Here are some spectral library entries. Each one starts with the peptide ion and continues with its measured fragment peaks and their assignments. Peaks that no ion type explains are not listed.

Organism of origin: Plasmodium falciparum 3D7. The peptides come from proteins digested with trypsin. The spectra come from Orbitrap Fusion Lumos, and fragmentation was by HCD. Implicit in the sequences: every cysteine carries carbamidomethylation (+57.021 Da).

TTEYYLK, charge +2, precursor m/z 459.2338
[
816.414 / 30 <y6>
798.402 / 3 <y6-H2O>
715.367 / 45 <y5>
697.356 / 13 <y5-H2O>
586.324 / 40 <y4>
569.259 / 2 <int EYYL>
557.225 / 6 <int TEYY>
495.207 / 2 <b4>
477.199 / 2 <b4-H2O>
456.177 / 20 <int EYY>
440.221 / 2 <int YYL>
438.166 / 8 <int EYY-H2O>
423.260 / 32 <y3>
399.706 / 2 <y6-H2O^2>
394.161 / 24 <int TEY>
376.151 / 4 <int TEY-H2O>
332.145 / 3 <b3>
327.134 / 18 <int YY>
314.135 / 7 <b3-H2O>
299.139 / 13 <int YY-CO>
293.114 / 40 <int EY>
277.155 / 3 <int YL>
275.103 / 3 <int EY-H2O>
265.119 / 15 <int EY-CO>
260.197 / 51 <y2>
249.160 / 9 <int YL-CO>
242.186 / 6 <y2-H2O>
231.098 / 21 <int TE>
213.087 / 5 <int TE-H2O>
203.103 / 39 <b2>
185.092 / 28 <b2-H2O>
175.108 / 71 <a2>
147.113 / 43 <y1>
136.076 / 50 <imm. Y>
130.086 / 100 <y1-NH3>
129.102 / 26 <y1-H2O>
102.055 / 7 <imm. E>
]
How sure: 99%